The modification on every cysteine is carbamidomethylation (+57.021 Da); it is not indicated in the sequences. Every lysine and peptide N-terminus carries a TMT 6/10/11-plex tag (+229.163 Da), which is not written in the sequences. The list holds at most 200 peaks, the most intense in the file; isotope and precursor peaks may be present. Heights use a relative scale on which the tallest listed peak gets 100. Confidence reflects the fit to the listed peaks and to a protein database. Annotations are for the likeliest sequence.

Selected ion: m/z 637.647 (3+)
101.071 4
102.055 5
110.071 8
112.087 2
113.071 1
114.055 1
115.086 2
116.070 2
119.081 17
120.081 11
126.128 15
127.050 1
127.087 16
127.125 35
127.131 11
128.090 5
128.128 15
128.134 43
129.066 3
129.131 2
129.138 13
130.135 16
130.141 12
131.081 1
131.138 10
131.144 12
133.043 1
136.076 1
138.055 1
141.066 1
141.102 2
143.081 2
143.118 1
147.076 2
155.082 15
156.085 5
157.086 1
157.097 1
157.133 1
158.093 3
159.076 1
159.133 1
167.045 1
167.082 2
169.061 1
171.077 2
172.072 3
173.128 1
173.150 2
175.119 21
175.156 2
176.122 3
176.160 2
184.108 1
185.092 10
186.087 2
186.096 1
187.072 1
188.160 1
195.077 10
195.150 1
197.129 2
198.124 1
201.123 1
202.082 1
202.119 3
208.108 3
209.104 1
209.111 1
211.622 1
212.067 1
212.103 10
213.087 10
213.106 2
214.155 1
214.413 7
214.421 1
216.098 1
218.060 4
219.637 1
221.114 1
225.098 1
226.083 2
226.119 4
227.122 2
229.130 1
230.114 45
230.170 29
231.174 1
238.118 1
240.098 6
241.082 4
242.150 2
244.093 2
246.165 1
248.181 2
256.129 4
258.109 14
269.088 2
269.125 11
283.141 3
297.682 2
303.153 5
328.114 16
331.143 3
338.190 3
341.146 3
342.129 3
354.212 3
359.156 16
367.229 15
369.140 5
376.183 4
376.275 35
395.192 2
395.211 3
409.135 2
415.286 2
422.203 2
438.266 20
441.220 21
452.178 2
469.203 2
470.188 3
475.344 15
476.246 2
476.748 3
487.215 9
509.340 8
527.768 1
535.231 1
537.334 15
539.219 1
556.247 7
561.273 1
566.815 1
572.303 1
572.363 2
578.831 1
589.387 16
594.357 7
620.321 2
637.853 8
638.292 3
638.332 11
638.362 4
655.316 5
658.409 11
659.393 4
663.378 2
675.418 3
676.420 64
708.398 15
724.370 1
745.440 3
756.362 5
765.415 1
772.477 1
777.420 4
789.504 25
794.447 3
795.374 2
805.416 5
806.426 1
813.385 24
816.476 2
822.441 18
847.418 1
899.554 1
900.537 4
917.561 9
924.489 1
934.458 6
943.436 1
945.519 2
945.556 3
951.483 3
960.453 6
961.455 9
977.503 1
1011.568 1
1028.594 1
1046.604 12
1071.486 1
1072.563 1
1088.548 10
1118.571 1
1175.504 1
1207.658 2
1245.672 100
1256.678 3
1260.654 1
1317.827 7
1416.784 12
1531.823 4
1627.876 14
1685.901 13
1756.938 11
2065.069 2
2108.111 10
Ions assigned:
- 128.134: reporter
- 127.125: reporter
- 230.170: cleaved tag
- 813.385: y7
- 175.119: y1
- 441.220: y3
- 438.266: b2
- 822.441: b6
- 130.135: reporter
- 708.398: b5
- 367.229: b1
- 537.334: b3
- 128.128: reporter
- 126.128: reporter
- 129.138: reporter
- 130.141: reporter
- 131.144: reporter
- 127.131: reporter
- 120.081: Imm-F
- 131.138: reporter
- 509.340: a3
- 110.071: Imm-H
- 556.247: y4
- 594.357: b4
- 960.453: y8
- 934.458: b7-NH3
- 756.362: y6
- 655.316: y5
- 102.055: Imm-E
- 805.416: b6-NH3
- 794.447: a6
- 158.093: y1-NH3
- 951.483: b7
- 176.122: y1+i
- 297.682: b4²⁺
- 129.131: reporter
- 476.246: b7²⁺
- 112.087: Imm-R-NH3
- 795.374: y7-H2O
- 231.174: cleaved tag+i
- 806.426: b6-NH3+i
- 221.114: y3²⁺
- 219.637: b2²⁺
- 539.219: y4-NH3
- 1071.486: y9-H2O
Match: HAVGNNEFGTVDHER, probability 0.99
Mods: only the fixed ones
Chemical formula: C78[13C]4H124N25[15N]O27
Monoisotopic mass: 1909.9234 Da
Matched intensity: 36%
Bond coverage: 13 of 14
Source protein: [Pyruvate dehydrogenase [acetyl-transferring]]-phosphatase 1, mitochondrial (PDP1, Q9P0J1)
Residues: 485-499
Order not shown by the fragments: H13-E14

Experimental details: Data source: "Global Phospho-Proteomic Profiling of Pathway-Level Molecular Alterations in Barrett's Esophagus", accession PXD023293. Species of origin: Homo sapiens. Experimental condition: material: esophageal biopsy; multiplexed: Barrett's esophagus, paired adjacent normal and non-Barrett's control biopsies. Protease used: trypsin. The mass spectrometer was Q Exactive HF-X. Multiply charged fragments may be listed at their singly charged m/z, since the data were charge-deconvoluted.